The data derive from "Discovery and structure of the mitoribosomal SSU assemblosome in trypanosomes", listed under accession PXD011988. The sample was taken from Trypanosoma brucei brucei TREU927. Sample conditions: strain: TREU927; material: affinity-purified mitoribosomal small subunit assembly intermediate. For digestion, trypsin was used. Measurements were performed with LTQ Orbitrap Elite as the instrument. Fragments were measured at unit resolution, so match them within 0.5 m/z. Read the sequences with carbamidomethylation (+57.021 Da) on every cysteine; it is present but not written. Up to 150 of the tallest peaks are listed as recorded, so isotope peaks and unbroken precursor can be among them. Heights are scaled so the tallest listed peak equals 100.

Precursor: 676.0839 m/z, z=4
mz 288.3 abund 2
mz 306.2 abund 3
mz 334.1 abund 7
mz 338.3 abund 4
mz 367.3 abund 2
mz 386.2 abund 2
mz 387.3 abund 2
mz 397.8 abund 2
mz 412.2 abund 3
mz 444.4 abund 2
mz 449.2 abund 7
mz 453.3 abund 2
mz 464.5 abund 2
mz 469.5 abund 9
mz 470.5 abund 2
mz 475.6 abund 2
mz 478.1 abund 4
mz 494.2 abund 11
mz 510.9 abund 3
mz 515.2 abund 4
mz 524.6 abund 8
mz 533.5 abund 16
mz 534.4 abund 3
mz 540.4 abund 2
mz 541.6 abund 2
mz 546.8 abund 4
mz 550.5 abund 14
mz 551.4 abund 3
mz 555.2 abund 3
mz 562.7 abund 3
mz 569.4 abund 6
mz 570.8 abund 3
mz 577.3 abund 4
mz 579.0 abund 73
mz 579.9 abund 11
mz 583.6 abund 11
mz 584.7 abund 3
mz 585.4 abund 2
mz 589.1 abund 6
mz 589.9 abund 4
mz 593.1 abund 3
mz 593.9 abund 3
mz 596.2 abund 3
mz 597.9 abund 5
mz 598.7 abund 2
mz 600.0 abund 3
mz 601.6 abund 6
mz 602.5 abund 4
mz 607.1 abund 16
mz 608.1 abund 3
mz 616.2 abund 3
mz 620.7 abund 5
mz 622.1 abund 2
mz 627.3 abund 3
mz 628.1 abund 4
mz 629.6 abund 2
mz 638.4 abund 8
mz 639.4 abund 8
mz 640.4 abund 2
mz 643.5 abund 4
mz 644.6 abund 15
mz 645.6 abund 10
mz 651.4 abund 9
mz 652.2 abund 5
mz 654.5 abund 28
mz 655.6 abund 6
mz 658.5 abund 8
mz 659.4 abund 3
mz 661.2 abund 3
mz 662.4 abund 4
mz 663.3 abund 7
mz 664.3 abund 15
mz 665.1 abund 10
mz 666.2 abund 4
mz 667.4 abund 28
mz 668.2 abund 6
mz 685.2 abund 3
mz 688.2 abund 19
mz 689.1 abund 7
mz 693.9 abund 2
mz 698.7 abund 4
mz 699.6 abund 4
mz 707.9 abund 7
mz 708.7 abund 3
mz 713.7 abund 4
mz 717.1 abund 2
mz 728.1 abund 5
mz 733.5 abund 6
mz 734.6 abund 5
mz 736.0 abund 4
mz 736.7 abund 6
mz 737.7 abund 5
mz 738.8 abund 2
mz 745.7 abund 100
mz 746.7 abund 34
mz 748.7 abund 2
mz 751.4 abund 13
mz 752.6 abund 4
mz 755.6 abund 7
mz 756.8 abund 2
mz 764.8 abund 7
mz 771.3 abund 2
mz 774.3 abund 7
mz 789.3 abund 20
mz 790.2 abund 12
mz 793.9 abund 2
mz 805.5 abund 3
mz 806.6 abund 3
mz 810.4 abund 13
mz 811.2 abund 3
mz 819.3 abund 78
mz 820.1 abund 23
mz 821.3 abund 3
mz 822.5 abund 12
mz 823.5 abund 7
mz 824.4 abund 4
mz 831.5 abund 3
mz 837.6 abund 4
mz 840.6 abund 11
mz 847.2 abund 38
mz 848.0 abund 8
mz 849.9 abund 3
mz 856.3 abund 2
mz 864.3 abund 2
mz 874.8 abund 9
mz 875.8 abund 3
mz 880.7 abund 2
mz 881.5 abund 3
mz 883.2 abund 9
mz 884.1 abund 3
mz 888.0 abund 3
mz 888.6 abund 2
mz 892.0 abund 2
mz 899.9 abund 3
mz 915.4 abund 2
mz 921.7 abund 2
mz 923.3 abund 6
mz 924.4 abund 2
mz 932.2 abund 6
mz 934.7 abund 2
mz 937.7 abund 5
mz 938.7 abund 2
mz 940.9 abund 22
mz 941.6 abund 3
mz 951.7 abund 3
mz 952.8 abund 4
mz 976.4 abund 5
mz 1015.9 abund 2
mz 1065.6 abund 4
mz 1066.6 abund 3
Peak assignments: 550.5 y10^2, 579.0 y11^2, 688.2 y13^2, 745.7 y14^2, 819.3 y15^2, 883.2 y16^2, 940.9 y17^2, 651.4 y18^3, 638.4 b7, 751.4 b8, 822.5 b9, 469.5 b10^2, 1065.6 b11, 533.5 b11^2, 607.1 b12^2, 664.3 b13^2, 752.6 b8 M+1, 823.5 b9 M+1, 1066.6 b11 M+1
Assignment: LASHAASIADQFDAM[Oxidation]GLVNTAHAFAR
Confidence in the match: 0.99
Chemical formula: C117H181N35O37S; Theoretical neutral mass: 2700.3078 Da; Precursor mass error: -0.5 ppm; Explained intensity: 38%; Bond coverage: 9 of 25; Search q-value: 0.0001; Protein: RNA-editing substrate-binding complex 6 protein domain-containing protein (Tb05.26K5.120, Q57ZX7); Protein positions: 393-418; Protein's organism: Trypanosoma brucei; Order taken from the database: L1-S7, A14-M15, L17-R26